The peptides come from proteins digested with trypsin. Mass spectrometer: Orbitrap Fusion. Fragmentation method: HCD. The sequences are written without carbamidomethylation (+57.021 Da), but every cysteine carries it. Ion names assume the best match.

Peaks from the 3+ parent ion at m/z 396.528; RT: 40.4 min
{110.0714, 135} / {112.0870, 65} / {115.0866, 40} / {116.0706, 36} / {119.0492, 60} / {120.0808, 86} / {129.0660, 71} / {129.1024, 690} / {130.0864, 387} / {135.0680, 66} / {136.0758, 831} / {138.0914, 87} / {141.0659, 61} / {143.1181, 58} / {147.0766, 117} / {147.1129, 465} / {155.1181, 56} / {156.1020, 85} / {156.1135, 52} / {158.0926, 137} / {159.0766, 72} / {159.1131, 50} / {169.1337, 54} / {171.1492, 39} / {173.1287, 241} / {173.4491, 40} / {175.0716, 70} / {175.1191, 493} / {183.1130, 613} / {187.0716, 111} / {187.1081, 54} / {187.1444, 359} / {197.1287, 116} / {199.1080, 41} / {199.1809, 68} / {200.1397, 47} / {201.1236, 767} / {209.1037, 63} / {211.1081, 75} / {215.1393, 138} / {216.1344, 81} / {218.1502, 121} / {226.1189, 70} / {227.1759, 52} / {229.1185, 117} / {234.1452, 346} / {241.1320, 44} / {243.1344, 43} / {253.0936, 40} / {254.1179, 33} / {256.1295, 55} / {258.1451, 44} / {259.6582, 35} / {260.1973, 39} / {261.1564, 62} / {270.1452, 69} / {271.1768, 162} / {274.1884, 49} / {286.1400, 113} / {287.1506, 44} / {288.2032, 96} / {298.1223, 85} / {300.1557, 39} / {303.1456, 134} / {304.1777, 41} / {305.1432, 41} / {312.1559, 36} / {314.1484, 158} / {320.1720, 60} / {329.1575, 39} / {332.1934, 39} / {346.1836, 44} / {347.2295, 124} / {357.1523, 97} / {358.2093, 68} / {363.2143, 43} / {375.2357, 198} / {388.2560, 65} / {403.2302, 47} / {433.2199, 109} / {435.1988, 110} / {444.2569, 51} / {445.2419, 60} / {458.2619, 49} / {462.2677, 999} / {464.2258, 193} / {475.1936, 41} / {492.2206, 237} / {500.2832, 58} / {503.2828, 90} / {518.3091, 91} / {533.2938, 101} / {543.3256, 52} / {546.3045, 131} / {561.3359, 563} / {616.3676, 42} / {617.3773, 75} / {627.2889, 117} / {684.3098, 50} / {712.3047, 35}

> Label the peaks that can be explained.
112.0870: imm R-NH3, 129.1024: y1-H2O, 130.0864: y1-NH3, 136.0758: imm Y, 147.1129: y1, 216.1344: y2-H2O, 234.1452: y2, 258.1451: y5-H2O^2, 300.1557: int GEL, 303.1456: b2-NH3, 320.1720: b2, 329.1575: int RDG, 347.2295: y3, 435.1988: b3, 458.2619: y4-H2O, 464.2258: a4, 475.1936: b4-NH3, 492.2206: b4, 533.2938: y5, 684.3098: a6, 712.3047: b6

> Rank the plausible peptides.
YRDGYGELSK (confidence 0.99)

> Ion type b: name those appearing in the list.
b2, b3, b4 and b6.